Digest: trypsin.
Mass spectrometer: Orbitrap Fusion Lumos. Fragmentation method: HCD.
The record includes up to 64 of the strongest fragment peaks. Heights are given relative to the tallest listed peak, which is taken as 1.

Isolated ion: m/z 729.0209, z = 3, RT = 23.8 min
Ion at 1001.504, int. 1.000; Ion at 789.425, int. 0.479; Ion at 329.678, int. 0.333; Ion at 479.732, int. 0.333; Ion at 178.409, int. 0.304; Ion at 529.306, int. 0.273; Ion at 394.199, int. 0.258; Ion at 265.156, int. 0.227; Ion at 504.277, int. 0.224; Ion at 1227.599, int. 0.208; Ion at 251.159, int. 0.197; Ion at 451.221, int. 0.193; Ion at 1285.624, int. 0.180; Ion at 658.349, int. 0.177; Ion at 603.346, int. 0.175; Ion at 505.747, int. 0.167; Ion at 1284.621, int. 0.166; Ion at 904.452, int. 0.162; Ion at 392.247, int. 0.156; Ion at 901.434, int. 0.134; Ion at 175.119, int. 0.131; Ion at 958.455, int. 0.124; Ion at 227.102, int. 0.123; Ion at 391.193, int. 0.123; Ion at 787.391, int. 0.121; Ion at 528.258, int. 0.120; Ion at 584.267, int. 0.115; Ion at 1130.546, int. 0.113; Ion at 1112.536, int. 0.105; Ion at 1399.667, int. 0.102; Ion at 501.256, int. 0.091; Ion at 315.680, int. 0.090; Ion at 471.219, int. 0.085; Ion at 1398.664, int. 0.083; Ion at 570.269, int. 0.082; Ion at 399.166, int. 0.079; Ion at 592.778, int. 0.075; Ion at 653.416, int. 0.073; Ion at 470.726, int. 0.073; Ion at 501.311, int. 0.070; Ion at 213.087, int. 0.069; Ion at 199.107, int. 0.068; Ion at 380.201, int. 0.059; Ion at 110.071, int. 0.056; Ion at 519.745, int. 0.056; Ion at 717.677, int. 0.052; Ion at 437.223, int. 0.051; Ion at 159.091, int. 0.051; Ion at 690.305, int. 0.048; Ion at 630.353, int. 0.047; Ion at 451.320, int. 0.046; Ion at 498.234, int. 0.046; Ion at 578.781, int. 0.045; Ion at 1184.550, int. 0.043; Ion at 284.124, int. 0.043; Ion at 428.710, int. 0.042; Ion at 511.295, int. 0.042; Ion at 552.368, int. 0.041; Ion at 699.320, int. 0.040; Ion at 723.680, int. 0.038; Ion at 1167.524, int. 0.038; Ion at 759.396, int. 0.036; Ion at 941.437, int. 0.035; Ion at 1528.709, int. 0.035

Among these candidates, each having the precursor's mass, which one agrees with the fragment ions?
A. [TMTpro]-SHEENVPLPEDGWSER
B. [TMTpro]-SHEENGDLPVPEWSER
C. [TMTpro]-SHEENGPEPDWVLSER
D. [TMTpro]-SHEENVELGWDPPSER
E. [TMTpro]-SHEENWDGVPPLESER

Selected: C, [TMTpro]-SHEENGPEPDWVLSER.

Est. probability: 99%
Peak identities: {"110.07": "imm. H", "159.09": "imm. W", "175.12": "y1", "199.11": "internal-PE-28", "213.09": "internal-PD", "227.10": "internal-PE", "265.16": "b2^2+", "284.12": "internal-GPE", "329.68": "b3^2+", "391.19": "y3", "392.25": "b1", "394.20": "b4^2+", "399.17": "internal-PDW", "451.22": "b5^2+", "470.73": "b6-18^2+", "471.22": "b6-17^2+", "479.73": "b6^2+", "498.23": "internal-PDWV", "501.26": "y8^2+", "501.31": "a2", "504.28": "y4", "511.30": "b2-18", "519.75": "b7-17^2+", "528.26": "b7^2+", "529.31": "b2", "584.27": "b8-17^2+", "592.78": "b8^2+", "603.35": "y5", "630.35": "a3", "658.35": "b3", "690.31": "b10-17^2+", "759.40": "a4", "787.39": "b4", "789.43": "y6", "901.43": "b5", "904.45": "y7", "958.46": "b6", "1001.50": "y8", "1112.54": "y9-18", "1130.55": "y9", "1167.52": "b8-17", "1184.55": "b8", "1227.60": "y10", "1284.62": "y11", "1285.62": "y11 M+1", "1398.66": "y12", "1399.67": "y12 M+1"}